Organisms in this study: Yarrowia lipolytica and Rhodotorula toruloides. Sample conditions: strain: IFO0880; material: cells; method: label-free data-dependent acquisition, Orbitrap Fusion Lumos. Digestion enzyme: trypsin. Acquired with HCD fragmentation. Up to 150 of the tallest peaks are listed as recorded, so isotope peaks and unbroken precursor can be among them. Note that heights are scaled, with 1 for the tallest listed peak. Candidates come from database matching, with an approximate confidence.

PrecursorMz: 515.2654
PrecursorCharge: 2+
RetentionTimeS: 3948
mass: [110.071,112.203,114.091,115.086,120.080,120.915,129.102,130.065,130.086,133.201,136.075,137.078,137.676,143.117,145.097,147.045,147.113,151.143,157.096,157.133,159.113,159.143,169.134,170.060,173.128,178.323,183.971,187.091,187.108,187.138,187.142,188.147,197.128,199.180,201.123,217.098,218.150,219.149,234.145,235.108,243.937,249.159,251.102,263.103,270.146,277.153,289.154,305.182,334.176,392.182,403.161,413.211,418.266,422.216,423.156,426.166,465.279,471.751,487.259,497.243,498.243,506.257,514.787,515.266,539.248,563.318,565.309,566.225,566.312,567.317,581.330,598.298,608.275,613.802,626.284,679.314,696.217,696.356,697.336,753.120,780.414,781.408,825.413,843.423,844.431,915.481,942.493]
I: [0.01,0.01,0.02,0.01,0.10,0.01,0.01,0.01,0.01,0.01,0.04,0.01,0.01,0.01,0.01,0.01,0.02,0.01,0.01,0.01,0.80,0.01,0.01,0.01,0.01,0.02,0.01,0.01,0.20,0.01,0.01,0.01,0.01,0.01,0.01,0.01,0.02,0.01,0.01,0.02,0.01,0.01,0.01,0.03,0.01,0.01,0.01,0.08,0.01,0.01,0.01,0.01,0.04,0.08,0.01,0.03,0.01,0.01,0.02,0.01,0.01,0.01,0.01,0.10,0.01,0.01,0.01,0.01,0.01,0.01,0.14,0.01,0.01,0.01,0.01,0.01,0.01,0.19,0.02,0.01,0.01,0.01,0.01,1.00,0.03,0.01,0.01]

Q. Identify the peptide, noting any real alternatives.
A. SVFDYLSAK
Estimated confidence: very strong

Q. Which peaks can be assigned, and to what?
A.
* 120.080 = Imm-F
* 129.102 = y1-H2O
* 130.086 = y1-NH3
* 136.075 = Imm-Y
* 137.078 = Imm-Y 13C
* 147.113 = y1
* 159.113 = a2
* 187.108 = b2
* 201.123 = y2-NH3
* 218.150 = y2
* 235.108 = internal FD-CO
* 249.159 = internal YL-CO
* 263.103 = internal FD
* 277.153 = internal YL
* 305.182 = y3
* 334.176 = b3
* 392.182 = internal DYL
* 413.211 = y7-H2O²⁺
* 418.266 = y4
* 422.216 = y7²⁺
* 426.166 = internal FDY
* 471.751 = y8²⁺
* 506.257 = precursor-H2O²⁺
* 515.266 = precursor²⁺
* 539.248 = internal FDYL
* 563.318 = y5-H2O
* 581.330 = y5
* 696.356 = y6
* 825.413 = y7-H2O
* 843.423 = y7
* 844.431 = y7 13C
* 942.493 = y8

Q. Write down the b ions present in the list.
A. b2 and b3.